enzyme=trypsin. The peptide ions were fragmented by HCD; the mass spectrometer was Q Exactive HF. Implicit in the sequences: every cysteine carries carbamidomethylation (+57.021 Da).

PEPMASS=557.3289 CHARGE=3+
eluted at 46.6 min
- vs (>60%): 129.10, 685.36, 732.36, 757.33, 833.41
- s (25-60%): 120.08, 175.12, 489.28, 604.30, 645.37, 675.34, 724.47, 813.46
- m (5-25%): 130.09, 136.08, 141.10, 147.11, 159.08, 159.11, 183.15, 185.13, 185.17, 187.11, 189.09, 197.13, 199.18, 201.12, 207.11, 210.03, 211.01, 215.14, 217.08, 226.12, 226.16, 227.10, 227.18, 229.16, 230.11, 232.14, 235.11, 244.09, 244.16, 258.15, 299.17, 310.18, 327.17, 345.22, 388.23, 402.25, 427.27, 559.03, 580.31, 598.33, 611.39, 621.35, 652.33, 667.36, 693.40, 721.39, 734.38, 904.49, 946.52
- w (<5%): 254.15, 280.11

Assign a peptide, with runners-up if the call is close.
LANKIALITGADSGIGR
Match probability: 90%

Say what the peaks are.
ion	m/z
y8	732.36
y9	833.41
b7	724.47
y6	604.30
y5	489.28
y7	675.34
y1	175.12
b6	611.39
y4	402.25
int TGA	230.11
b2	185.13
y3	345.22
y2	232.14
b3	299.17
int GAD	244.09
b4	427.27
int SGI	258.15

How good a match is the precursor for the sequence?
theoretical_mz=557.3247; error=+7.5 ppm.

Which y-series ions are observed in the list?
y1, y2, y3, y4, y5, y6, y7, y8 and y9.

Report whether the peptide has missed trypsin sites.
Missed cleavage count: 1; located after K4.

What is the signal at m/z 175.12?
Ion: y1. m/z: 175.12. Corresponds to the last residue (R), charge 1+.